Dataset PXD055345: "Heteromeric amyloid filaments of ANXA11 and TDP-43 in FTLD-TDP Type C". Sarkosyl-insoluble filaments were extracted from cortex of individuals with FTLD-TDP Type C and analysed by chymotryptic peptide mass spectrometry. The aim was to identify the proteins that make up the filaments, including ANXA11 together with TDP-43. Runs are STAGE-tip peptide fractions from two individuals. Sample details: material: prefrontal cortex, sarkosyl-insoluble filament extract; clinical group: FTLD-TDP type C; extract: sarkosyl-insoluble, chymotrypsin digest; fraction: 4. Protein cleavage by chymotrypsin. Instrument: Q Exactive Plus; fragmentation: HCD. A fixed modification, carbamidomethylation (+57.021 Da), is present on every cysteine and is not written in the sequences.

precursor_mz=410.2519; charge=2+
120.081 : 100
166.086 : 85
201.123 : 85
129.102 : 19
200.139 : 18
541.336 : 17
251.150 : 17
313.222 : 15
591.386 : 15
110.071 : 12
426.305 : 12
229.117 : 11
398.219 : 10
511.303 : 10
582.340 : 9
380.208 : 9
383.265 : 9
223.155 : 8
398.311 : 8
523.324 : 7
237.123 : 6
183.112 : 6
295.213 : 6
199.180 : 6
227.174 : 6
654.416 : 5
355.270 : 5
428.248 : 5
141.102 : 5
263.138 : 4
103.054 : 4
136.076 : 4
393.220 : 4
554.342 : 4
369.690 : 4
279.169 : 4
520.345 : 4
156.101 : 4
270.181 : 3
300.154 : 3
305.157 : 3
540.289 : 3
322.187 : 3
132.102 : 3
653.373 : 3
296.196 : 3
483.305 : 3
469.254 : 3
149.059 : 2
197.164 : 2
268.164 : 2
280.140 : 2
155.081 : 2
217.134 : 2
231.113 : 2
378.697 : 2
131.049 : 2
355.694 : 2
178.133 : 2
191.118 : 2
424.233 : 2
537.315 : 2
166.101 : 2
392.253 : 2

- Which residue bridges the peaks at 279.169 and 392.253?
  The gap equals 113.084 and corresponds to leucine or isoleucine (L/I), which has a residue mass of 113.084.

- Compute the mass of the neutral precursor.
  (m/z − 1.00728) × 2 = 818.489 Da.

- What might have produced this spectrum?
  {"DLAKIIF": "firm, 98%"}

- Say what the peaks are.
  {"120.08": "immonium F", "166.09": "y1", "199.18": "int II-CO", "200.14": "int AK", "201.12": "a2", "227.17": "int II", "229.12": "b2", "279.17": "y2", "296.20": "y5++", "300.15": "b3", "313.22": "int LAK", "355.27": "int KII", "392.25": "y3", "426.31": "int LAKI", "428.25": "b4", "520.35": "y4", "523.32": "b5-H2O", "541.34": "b5", "591.39": "y5", "654.42": "b6"}

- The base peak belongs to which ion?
  At m/z 120.081: immonium F, corresponding to the immonium ion of phenylalanine.